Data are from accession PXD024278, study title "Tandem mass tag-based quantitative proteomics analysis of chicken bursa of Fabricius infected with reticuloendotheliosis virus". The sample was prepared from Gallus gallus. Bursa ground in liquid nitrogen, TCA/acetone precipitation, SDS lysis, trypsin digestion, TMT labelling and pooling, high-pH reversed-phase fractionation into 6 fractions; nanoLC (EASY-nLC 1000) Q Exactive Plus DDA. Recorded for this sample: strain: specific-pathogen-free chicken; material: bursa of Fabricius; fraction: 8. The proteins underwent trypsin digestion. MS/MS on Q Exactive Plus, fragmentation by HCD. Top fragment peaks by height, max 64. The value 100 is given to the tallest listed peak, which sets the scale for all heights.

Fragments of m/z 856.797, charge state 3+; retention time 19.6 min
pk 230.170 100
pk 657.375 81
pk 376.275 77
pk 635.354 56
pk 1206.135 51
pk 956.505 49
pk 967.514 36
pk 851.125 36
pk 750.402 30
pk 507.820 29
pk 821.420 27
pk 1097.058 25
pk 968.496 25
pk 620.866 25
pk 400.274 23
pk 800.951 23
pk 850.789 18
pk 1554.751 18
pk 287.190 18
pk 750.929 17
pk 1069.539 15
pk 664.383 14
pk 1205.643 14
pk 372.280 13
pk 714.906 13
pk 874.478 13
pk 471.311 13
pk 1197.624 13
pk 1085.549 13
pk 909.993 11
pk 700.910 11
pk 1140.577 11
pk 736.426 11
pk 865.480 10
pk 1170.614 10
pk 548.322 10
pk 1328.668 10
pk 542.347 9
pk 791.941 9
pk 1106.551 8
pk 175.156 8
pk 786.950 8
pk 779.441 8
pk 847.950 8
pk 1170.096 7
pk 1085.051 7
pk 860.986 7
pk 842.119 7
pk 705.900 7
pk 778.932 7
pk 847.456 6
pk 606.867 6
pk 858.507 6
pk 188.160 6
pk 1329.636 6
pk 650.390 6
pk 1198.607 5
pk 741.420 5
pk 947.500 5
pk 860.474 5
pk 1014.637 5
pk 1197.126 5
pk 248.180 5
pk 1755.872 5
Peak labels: 230.17 (whole tag) | 657.38 (b5+) | 376.28 (y1+) | 635.35 (y4+) | 956.51 (y14++) | 967.51 (b15++) | 851.13 (precursor-NH3+++) | 507.82 (b6++) | 821.42 (y6+) | 1097.06 (b18++) | 968.50 (y7+) | 620.87 (b8++) | 400.27 (b2+) | 800.95 (b12++) | 850.79 (precursor-H2O+++) | 1554.75 (y13+) | 287.19 (b1+) | 1069.54 (y8+) | 664.38 (b9++) | 372.28 (a2+) | 714.91 (b10++) | 874.48 (b13++) | 471.31 (b3+) | 1085.55 (y17++ M+1) | 909.99 (b14++) | 1140.58 (y9+) | 865.48 (b13-H2O++) | 548.32 (y3+) | 542.35 (b4+) | 791.94 (b12-H2O++) | 1085.05 (y17++) | 705.90 (b10-H2O++) | 741.42 (b11-H2O++) | 947.50 (y14-H2O++) | 1014.64 (b6+)
Assignment: (tmt)-GIAADK(tmt)PESTATFADSGDK(tmt)
Match probability: 0.99
Mods: a TMT 6/10/11-plex tag on the N-terminus, a TMT 6/10/11-plex tag on K6 and a TMT 6/10/11-plex tag on K19
Elemental formula: C103[13C]12H185N24[15N]3O38
Theoretical neutral mass: 2567.3687 Da
Share of listed intensity explained: 74%
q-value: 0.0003
Species: Gallus gallus
Precursor neutral mass: 2567.369 Da